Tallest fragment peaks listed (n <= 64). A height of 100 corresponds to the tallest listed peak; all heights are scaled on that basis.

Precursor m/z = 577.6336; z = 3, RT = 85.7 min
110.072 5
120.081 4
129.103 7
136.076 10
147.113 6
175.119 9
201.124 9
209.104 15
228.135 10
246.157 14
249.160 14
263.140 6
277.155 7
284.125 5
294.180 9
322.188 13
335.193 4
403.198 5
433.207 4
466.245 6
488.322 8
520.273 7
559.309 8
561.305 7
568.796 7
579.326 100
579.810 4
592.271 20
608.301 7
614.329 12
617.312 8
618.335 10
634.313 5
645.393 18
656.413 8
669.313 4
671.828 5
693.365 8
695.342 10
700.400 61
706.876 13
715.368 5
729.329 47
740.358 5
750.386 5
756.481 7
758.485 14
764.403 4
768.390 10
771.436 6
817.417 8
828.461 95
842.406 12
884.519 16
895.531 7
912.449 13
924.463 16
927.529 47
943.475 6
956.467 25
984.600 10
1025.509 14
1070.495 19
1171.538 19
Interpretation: LYIGITNNLHSSGDAR
Probability correct: 0.99
Modifications: none; Error: +2.4 ppm; Intensity explained: 24%; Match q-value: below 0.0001; Protein: DNA-directed RNA polymerases I, II, and III subunit RPABC3 (BN1205_021800, B9PG74); Location: 55-70; Protein's organism: Toxoplasma gondii; Precursor neutral mass: 1729.879 Da
Fragment matches:
110.072 5 H immonium
120.081 4 unknown
129.103 7 unknown
136.076 10 Y immonium
147.113 6 unknown
175.119 9 y1
201.124 9 unknown
209.104 15 unknown
228.135 10 unknown
246.157 14 y2
249.160 14 a2
263.140 6 unknown
277.155 7 b2
284.125 5 unknown
294.180 9 unknown
322.188 13 unknown
335.193 4 unknown
403.198 5 unknown
433.207 4 unknown
466.245 6 unknown
488.322 8 unknown
520.273 7 unknown
559.309 8 unknown
561.305 7 b10-H2O^2
568.796 7 unknown
579.326 100 unknown
579.810 4 unknown
592.271 20 y6
608.301 7 unknown
614.329 12 unknown
617.312 8 unknown
618.335 10 unknown
634.313 5 y12-NH3^2
645.393 18 unknown
656.413 8 unknown
669.313 4 unknown
671.828 5 unknown
693.365 8 unknown
695.342 10 unknown
700.400 61 unknown
706.876 13 unknown
715.368 5 unknown
729.329 47 y7
740.358 5 unknown
750.386 5 unknown
756.481 7 unknown
758.485 14 unknown
764.403 4 unknown
768.390 10 unknown
771.436 6 unknown
817.417 8 unknown
828.461 95 unknown
842.406 12 y8
884.519 16 unknown
895.531 7 unknown
912.449 13 unknown
924.463 16 unknown
927.529 47 unknown
943.475 6 unknown
956.467 25 y9
984.600 10 unknown
1025.509 14 unknown
1070.495 19 y10
1171.538 19 y11
Further peaks fit a co-eluting peptide: LNVGAPDVTLR, charge 2, m/z 577.83; its peaks: b2 228.135, y4 488.322, y6 700.400, y7 771.436, y8 828.461, y9 927.529

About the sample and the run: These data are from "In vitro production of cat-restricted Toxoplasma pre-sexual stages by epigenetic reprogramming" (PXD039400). The study's record names Homo sapiens and Toxoplasma gondii RH. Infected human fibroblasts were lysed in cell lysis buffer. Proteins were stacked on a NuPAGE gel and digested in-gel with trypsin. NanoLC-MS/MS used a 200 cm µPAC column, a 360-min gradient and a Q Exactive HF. Protein cleavage by trypsin. The mass spectrometer was Q Exactive HF.